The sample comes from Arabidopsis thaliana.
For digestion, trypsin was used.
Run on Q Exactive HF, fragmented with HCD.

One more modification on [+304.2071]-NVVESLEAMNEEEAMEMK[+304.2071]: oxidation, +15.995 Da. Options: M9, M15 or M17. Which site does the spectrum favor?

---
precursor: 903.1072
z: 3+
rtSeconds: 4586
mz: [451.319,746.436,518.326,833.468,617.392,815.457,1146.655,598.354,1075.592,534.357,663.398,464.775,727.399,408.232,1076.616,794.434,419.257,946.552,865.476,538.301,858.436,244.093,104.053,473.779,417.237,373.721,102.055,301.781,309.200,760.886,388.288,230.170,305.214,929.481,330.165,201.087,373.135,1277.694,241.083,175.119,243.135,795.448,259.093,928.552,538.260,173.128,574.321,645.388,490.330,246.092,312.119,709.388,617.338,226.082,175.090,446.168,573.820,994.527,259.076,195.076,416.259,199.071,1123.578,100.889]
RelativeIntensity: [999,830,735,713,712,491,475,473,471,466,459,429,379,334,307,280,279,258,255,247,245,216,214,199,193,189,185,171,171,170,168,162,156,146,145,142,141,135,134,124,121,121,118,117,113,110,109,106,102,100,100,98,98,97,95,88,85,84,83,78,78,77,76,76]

The site is M17, that is, [+304.2071]-NVVESLEAMNEEEAMEM[+15.9949]K[+304.2071]. Ion(s) y2 at 598.354 and y3 at 727.399: match for M17, no match for M15. The assignment to M17 agrees with y2 at 598.354, y3 at 727.399 and y4 at 858.436, while the assignment to M9 does not.

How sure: 99%
Peaks accounted for: 102.055 = imm(E) | 104.053 = imm(M) | 201.087 = int EA | 226.082 = int NE-H2O | 241.083 = int EE-H2O | 243.135 = int LE | 244.093 = int NE | 246.092 = int MN | 259.093 = int EE | 305.214 = intact tag | 330.165 = int ESL | 373.135 = int NEE | 419.257 = b1 | 446.168 = int EAMN | 451.319 = y1 | 490.330 = a2 | 518.326 = b2 | 534.357 = y2-CH4SO | 598.354 = y2 | 617.392 = b3 | 663.398 = y3-CH4SO | 709.388 = y3-H2O | 727.399 = y3 | 746.436 = b4 | 794.434 = y4-CH4SO | 815.457 = b5-H2O | 833.468 = b5 | 858.436 = y4 | 865.476 = y5-CH4SO | 929.481 = y5 | 946.552 = b6 | 1075.592 = b7